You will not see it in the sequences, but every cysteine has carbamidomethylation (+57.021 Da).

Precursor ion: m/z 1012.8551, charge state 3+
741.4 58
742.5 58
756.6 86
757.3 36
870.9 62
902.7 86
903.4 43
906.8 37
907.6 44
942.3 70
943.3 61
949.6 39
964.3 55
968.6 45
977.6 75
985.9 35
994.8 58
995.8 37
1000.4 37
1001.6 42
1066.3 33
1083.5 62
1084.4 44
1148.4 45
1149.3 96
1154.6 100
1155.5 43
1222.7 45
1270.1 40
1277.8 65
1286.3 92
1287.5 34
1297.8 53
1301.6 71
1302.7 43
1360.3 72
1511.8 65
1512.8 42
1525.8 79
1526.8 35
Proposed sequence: RVDLVTGGSNLLAGGDPLFADNLFQFGDK 90%
Mods: none | Molecular formula: C136H210N36O43 | Calculated monoisotopic mass: 3035.5352 Da | Cleavages seen: 8 of 28 | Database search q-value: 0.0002 | Source protein: Thioredoxin domain-containing protein (KP509_02G025300, A0A8T2VFE3) | Residues: 792-820 | Precursor neutral mass: 3035.543 Da
Interpreted peaks: y8 (968.6) | y9 (1083.5) | y10 (1154.6) | y11 (1301.6) | y13 (1511.8) | y16^2 (870.9) | y17^2 (906.8) | b16 (1525.8) | b19^2 (942.3) | b20^2 (977.6) | b25^2 (1286.3) | y6 or b7 (741.4) | y9 13C (1084.4) | y10 13C (1155.5) | y11 13C (1302.7) | y13 13C (1512.8) | b16 13C (1526.8)

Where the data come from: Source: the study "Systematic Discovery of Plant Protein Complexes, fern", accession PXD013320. The sample analysed here came from Ceratopteris richardii. Sample conditions: run type: fraction series; material: frond extract; extract: native extract, size exclusion chromatography. Digestion was done with trypsin. The measurements were made on Orbitrap Fusion. Low-resolution MS/MS; allow 0.5 m/z on fragment masses.